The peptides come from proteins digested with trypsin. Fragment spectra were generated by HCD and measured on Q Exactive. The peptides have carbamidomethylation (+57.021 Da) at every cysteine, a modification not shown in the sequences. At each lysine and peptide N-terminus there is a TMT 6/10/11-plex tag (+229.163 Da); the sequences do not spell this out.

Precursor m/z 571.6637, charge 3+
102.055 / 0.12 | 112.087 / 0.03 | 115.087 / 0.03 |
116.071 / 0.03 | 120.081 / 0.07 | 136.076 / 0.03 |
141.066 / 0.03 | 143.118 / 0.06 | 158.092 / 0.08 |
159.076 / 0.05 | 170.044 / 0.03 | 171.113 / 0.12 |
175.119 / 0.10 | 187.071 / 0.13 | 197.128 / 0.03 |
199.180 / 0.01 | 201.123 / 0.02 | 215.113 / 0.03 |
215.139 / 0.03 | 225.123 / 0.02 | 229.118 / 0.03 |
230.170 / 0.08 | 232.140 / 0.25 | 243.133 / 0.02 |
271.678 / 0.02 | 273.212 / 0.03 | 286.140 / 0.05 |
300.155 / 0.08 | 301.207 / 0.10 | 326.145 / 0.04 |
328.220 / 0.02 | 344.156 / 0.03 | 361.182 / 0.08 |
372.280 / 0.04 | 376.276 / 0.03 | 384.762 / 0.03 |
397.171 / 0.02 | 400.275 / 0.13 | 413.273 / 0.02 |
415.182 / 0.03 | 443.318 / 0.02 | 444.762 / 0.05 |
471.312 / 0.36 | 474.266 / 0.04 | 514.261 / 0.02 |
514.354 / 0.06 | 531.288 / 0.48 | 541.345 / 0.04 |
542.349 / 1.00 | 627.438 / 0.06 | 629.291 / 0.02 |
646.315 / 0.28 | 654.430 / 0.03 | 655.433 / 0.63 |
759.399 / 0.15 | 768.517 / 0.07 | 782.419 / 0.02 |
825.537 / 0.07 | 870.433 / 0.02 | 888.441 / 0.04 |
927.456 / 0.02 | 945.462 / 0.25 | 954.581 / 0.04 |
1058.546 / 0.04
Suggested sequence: AVAAILGELDGLEGR
How sure: 99%
Chemical formula: C72[13C]4H130N19[15N]O24; Theoretical neutral mass: 1711.9671 Da; Mass error: +1.2 ppm; Explained intensity: 91%; Backbone bonds with an ion: 14 of 14; Measured neutral mass: 1711.969 Da; Residues the ladder does not order: none
Peaks accounted for:
imm(E) 102.06
imm(R-17) 112.09
int. VA-28 143.12
y1-17 158.09
int. GE-28 159.08
int. VA 171.11
y1 175.12
int. GE 187.07
int. LD-28 201.12
y2-17 215.11
int. EL-28 215.14
int. EL-18 225.12
int. LD 229.12
whole tag 230.17
y2 232.14
int. EL 243.13
a1 273.21
int. LDG 286.14
int. LGE 300.16
b1 301.21
y3-17 344.16
y3 361.18
a2 372.28
b2 400.28
int. GELD 415.18
a3 443.32
b3 471.31
y4 474.27
y5-17 514.26
a4 514.35
y5 531.29
b4 542.35
a5 627.44
y6-17 629.29
y6 646.32
b5 655.43
y7 759.40
b6 768.52
b7 825.54
y8-18 870.43
y8 888.44
y9-18 927.46
y9 945.46
b8 954.58
y10 1058.55